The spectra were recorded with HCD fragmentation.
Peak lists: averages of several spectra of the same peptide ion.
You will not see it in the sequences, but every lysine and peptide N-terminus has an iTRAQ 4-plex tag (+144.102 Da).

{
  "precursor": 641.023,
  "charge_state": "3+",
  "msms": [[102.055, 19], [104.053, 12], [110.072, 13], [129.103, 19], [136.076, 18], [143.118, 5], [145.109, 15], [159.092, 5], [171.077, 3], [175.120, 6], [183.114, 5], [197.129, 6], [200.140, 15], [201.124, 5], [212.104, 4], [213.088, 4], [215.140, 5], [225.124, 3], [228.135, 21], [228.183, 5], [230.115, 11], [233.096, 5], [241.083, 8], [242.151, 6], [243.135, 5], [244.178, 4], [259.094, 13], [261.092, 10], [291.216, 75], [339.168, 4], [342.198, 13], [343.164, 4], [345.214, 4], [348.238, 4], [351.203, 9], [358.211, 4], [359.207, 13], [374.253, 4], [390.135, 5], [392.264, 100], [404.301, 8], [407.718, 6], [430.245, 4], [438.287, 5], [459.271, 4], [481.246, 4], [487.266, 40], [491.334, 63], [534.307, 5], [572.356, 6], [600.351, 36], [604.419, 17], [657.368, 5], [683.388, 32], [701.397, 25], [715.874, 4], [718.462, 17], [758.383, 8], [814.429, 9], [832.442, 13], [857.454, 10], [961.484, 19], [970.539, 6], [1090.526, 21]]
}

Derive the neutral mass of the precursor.
From (m/z − 1.00728) × 3 we get 1920.047 Da.

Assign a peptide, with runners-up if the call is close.
#1 VDQITMEELNLVTK (0.99)

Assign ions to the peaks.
[(102.06, "imm E"), (104.05, "imm M"), (145.11, "tag ion"), (183.11, "internal VT-H2O"), (197.13, "internal IT-H2O"), (200.14, "internal LN-CO"), (201.12, "internal VT"), (215.14, "internal IT"), (225.12, "internal EL-H2O"), (228.14, "internal LN"), (233.10, "internal TM"), (241.08, "internal EE-H2O"), (242.15, "internal QI"), (243.14, "internal EL"), (244.18, "b1"), (259.09, "internal EE"), (261.09, "internal ME"), (291.22, "y1"), (359.21, "b2"), (374.25, "y2-H2O"), (390.14, "internal MEE"), (392.26, "y2"), (459.27, "a3"), (487.27, "b3"), (491.33, "y3"), (572.36, "a4"), (600.35, "b4"), (604.42, "y4"), (683.39, "b5-H2O"), (701.40, "b5"), (718.46, "y5"), (814.43, "b6-H2O"), (832.44, "b6"), (961.48, "b7"), (1090.53, "b8")]

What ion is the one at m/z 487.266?
mz=487.266; ion=b3; description=the first 3 residues (VDQ), charge 1+

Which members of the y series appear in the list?
y1, y2, y3, y4 and y5.

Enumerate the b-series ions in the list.
b1, b2, b3, b4, b5, b6, b7 and b8.